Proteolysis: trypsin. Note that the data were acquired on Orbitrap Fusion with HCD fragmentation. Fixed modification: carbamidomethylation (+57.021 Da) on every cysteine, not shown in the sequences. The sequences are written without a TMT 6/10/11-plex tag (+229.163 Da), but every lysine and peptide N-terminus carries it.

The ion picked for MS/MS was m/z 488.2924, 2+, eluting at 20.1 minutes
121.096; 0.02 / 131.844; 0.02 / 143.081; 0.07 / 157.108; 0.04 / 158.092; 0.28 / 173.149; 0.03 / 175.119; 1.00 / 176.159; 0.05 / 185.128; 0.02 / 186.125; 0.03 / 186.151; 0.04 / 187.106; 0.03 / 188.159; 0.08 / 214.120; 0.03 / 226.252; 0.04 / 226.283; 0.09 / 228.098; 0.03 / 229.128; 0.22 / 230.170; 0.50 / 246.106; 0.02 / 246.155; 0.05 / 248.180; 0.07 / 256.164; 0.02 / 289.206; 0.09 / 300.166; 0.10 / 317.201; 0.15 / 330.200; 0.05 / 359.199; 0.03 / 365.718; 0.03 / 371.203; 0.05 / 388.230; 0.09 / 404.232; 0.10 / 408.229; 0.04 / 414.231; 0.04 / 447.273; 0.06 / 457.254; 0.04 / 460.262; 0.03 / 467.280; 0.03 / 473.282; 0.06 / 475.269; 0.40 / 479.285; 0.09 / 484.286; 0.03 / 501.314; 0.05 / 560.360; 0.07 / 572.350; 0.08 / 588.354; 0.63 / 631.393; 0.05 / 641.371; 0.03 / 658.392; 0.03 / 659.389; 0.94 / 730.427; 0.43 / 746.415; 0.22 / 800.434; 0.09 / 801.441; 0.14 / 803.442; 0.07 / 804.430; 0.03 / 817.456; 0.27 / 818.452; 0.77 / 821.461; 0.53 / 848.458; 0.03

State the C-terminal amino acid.
Arginine, R.

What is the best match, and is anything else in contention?
SSALAAAR (confidence 0.99)

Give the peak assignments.
* 175.119 = y1
* 659.389 = b5
* 588.354 = b4
* 230.170 = whole tag
* 730.427 = b6
* 475.269 = b3
* 158.092 = y1-NH3
* 229.128 = y2-NH3
* 317.201 = b1
* 300.166 = y3-NH3
* 404.232 = b2
* 479.285 = p-H2O(2+)
* 388.230 = y4
* 289.206 = a1
* 572.350 = y6
* 560.360 = a4
* 143.081 = int. AA
* 447.273 = a3
* 246.155 = y2
* 631.393 = a5
* 501.314 = y5
* 371.203 = y4-NH3
* 157.108 = y1-H2O
* 457.254 = b3-H2O
* 214.120 = int. AAA
* 484.286 = y5-NH3
* 256.164 = int. ALA
* 185.128 = int. AL

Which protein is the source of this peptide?
Ribosome-releasing factor 2, mitochondrial (GFM2, Q969S9), residues 452 to 459.

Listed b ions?
b1, b2, b3, b4, b5 and b6.

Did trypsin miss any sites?
No site was missed.

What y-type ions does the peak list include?
y1, y2, y4, y5 and y6.